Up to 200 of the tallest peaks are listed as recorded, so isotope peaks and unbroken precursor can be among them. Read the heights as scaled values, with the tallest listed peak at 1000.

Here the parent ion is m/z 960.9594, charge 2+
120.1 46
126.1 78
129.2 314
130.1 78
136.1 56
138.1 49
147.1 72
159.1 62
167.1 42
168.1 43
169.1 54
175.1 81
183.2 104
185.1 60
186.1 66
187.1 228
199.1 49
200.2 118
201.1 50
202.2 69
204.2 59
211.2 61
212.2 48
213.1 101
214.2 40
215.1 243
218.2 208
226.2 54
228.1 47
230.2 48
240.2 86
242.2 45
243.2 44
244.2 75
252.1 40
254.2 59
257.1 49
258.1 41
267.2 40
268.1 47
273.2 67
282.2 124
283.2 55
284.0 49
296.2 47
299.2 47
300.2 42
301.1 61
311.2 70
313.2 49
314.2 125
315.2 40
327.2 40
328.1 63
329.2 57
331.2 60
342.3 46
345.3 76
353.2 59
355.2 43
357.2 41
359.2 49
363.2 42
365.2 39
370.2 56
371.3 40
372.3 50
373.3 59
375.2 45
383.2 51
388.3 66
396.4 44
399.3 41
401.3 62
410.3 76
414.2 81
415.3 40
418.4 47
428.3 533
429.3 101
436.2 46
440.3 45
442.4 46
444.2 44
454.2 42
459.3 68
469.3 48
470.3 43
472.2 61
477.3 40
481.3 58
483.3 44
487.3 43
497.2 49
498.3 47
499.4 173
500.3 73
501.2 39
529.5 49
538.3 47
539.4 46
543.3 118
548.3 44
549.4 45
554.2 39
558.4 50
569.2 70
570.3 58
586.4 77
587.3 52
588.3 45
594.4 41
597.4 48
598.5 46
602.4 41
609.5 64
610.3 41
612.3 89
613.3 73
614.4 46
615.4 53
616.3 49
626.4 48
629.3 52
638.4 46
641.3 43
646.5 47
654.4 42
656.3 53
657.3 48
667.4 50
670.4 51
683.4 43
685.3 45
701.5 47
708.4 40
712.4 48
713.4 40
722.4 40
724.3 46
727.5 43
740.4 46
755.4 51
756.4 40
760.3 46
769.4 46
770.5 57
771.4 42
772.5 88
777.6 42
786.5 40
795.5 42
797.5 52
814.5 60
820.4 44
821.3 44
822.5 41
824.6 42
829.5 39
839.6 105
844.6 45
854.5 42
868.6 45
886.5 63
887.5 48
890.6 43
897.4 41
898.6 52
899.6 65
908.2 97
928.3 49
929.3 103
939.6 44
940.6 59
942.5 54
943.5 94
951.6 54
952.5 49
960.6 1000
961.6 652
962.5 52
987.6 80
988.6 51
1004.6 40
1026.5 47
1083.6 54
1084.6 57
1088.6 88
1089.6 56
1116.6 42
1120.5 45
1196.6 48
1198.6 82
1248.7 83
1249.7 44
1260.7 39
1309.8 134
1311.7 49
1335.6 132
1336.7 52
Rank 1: DVVSNASC[+57.0215]TTNC[+57.0215]LAPIAK
ID confidence: 99%
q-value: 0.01
Source protein: Glyceraldehyde-3-phosphate dehydrogenase (A0A913WWP2)
Protein positions: 144-161
Protein's organism: Exaiptasia diaphana
Measured neutral mass: 1919.904 Da
Specificity: one end was not made by the enzyme
Annotated peaks: 129.2: y1-H2O; 147.1: y1; 187.1: a2; 200.2: y2-H2O; 215.1: b2; 218.2: y2; 296.2: b3-H2O; 314.2: b3; 331.2: y3; 373.3: a4; 383.2: b4-H2O; 401.3: b4; 410.3: y4-H2O; 428.3: y4; 429.3: y4 13C; 481.3: y5-H2O; 487.3: a5; 497.2: b5-H2O; 499.4: y5; 500.3: y5 13C; 569.2: b6-NH3; 586.4: b6; 594.4: y6-H2O; 656.3: b7-NH3; 772.5: y7; 868.6: y8-H2O; 886.5: y8; 987.6: y9; 988.6: y9 13C; 1088.6: y10; 1089.6: y10 13C; 1248.7: y11; 1249.7: y11 13C; 1335.6: y12; 1336.7: y12 13C

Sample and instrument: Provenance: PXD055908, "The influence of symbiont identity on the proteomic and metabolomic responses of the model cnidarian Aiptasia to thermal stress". Species of origin: Exaiptasia diaphana. Experimental condition: material: host tissue fraction (symbionts removed). Digest: trypsin. How were the spectra acquired? On Orbitrap Fusion Lumos, using HCD. Fragment m/z values are accurate only to about 0.5.